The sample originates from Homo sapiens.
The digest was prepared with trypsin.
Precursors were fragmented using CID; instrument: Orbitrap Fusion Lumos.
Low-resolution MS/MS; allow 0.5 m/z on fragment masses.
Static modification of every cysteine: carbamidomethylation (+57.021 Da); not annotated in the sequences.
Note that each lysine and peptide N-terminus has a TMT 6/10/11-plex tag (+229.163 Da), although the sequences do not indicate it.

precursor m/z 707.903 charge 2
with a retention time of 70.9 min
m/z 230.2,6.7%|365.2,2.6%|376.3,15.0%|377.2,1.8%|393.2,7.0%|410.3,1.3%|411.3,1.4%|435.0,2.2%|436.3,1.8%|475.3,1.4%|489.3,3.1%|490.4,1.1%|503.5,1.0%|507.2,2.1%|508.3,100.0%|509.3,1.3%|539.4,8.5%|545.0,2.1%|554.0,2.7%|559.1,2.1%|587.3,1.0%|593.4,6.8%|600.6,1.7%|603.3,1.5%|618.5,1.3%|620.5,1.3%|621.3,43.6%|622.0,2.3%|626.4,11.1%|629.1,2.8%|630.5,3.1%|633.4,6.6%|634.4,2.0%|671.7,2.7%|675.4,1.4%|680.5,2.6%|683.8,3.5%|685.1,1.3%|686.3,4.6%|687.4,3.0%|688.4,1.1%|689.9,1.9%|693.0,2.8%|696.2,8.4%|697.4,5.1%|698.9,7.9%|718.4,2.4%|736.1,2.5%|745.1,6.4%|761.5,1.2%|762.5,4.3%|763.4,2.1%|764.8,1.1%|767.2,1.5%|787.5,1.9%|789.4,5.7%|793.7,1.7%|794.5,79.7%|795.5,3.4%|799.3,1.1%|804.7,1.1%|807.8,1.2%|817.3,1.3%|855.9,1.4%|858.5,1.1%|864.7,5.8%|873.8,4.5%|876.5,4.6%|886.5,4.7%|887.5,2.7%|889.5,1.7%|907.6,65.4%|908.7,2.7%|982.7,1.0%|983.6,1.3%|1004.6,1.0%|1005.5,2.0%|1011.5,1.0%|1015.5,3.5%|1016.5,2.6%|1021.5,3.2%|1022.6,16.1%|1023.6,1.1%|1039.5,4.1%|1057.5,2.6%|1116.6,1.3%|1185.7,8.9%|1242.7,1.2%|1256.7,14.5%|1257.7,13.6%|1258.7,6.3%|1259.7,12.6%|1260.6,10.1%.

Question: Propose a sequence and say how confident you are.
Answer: YDLPASYK
Confidence in the match: very strong

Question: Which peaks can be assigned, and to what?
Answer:
365.2,a1
376.3,y1
377.2,y1 iso1
393.2,b1
508.3,b2
509.3,b2 iso1
539.4,y2
593.4,a3
621.3,b3
626.4,y3
697.4,y4
698.9,precursor-H2O^2+
718.4,b4
789.4,b5
794.5,y5
795.5,y5 iso1
876.5,b6
907.6,y6
908.7,y6 iso1
1021.5,b7-H2O
1022.6,y7
1023.6,y7 iso1
1039.5,b7

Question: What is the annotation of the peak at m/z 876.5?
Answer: m/z 876.5 is due to b6, that is, the first 6 residues (YDLPAS), charge 1+.